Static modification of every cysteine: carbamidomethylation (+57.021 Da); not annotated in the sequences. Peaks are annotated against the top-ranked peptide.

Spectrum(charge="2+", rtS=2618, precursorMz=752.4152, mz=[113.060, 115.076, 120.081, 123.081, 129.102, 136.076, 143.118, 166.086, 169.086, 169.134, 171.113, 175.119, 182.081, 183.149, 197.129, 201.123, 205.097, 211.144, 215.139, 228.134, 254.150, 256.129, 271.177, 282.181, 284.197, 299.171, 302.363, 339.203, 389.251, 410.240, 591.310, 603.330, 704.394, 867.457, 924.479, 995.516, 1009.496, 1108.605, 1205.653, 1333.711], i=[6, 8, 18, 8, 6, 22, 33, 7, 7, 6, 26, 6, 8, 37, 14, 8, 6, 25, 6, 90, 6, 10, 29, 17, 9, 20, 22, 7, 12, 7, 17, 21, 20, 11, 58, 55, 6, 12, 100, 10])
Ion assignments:
| m/z | ion |
|---|---|
| 175.119 | y1 +R |
| 389.251 | y3 +IT |
| 591.310 | y5 +SD |
| 704.394 | y6 +I |
| 867.457 | y7 +Y |
| 924.479 | y8 +G |
| 995.516 | y9 +A |
| 1108.605 | y10 +L |
| 1205.653 | y11 +P |
| 603.330 | y11^2+ |
| 1333.711 | y13 +GA |
| 171.113 | b2 +AV |
| 228.134 | b3 +G |
| 299.171 | b4 +A |
| 143.118 | a2 |
| 271.177 | a4 |
| 183.149 | int(PL-28) |
| 197.129 | int(IT-18) |
| 201.123 | int(IS) |
| 211.144 | int(PL) |
| 215.139 | int(IT) |
| 282.181 | int(APL) |
| 339.203 | int(GAPL) |
| 136.076 | immonium Y |
Proposed peptides:
#1 AVGAPLAGYISDITR (confident)
Modified residues: none
Molecular formula: C67H110N18O21
Calculated monoisotopic mass: 1502.8093 Da
Mass error: +4.4 ppm
Share of listed intensity explained: 82%
Bonds covered: 11 of 14
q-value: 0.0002
Neutral mass: 1502.816 Da
Peptide ends: one end was not made by the enzyme

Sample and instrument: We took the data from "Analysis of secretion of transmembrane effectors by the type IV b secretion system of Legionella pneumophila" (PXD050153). The sample was obtained from Legionella pneumophila. Protease used: trypsin. Recorded with HCD fragmentation (instrument: Q Exactive).